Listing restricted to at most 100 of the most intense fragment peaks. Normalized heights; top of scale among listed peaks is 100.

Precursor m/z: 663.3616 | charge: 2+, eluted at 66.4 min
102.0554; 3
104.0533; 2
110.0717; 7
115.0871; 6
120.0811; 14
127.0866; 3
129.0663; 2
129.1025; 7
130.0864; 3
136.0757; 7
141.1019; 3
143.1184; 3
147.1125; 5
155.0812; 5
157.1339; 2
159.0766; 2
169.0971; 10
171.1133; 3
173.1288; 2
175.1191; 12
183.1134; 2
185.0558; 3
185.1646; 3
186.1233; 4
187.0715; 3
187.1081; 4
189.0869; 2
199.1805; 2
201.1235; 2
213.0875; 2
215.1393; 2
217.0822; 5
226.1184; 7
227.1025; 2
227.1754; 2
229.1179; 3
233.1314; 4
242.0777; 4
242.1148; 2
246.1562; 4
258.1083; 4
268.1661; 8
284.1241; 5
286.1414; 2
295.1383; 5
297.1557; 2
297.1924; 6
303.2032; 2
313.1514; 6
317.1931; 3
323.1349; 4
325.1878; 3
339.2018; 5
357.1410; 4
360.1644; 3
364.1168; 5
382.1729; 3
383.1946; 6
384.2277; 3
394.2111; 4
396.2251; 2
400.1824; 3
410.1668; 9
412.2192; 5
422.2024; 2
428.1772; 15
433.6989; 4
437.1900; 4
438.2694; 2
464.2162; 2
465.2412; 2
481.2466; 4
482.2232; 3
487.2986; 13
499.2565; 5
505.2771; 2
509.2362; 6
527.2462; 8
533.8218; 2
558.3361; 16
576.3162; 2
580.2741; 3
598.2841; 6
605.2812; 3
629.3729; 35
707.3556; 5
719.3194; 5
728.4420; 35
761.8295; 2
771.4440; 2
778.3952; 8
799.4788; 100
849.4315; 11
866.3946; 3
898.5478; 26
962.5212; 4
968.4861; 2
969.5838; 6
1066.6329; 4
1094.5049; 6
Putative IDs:
* DSGPAVAVAAGLAAR 99%
Theoretical neutral mass: 1324.7099 Da
Neutral mass: 1324.709 Da
Order not shown by the fragments: D1-G3, G11-L12
Ion assignments:
* 127.0866 = int(GP-CO)
* 129.0663 = int(AG)
* 141.1019 = int(PA-CO)
* 143.1184 = int(AV-CO)
* 155.0812 = int(GP)
* 169.0971 = int(PA)
* 171.1133 = int(AV)
* 175.1191 = y1
* 185.0558 = b2-H2O
* 226.1184 = int(GPA)
* 242.0777 = b3-H2O
* 242.1148 = int(SGP)
* 246.1562 = y2
* 268.1661 = int(PAV)
* 313.1514 = int(SGPA)
* 317.1931 = y3
* 325.1878 = int(GPAV)
* 339.2018 = int(PAVA)
* 357.1410 = b4
* 400.1824 = a5
* 410.1668 = b5-H2O
* 428.1772 = b5
* 438.2694 = int(PAVAV)
* 487.2986 = y5
* 509.2362 = b6-H2O
* 527.2462 = b6
* 533.8218 = y12^2
* 558.3361 = y6
* 580.2741 = b7-H2O
* 598.2841 = b7
* 629.3729 = y7
* 728.4420 = y8
* 799.4788 = y9
* 898.5478 = y10
* 969.5838 = y11
* 1066.6329 = y12
Probably mixed in: SEM(ox)LAAMAAMGVK/2 at m/z 663.32, with y1 147.1125, b2 217.0822, y3 303.2032, b3 364.1168, y5 505.2771, y6 576.3162, y7 707.3556, y8 778.3952, y9 849.4315, y10 962.5212

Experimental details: The sample is from Methylocystis hydrogenophila. The sample: strain: SC2; material: cells. The sample was digested using trypsin. Note that the instrument was Q Exactive.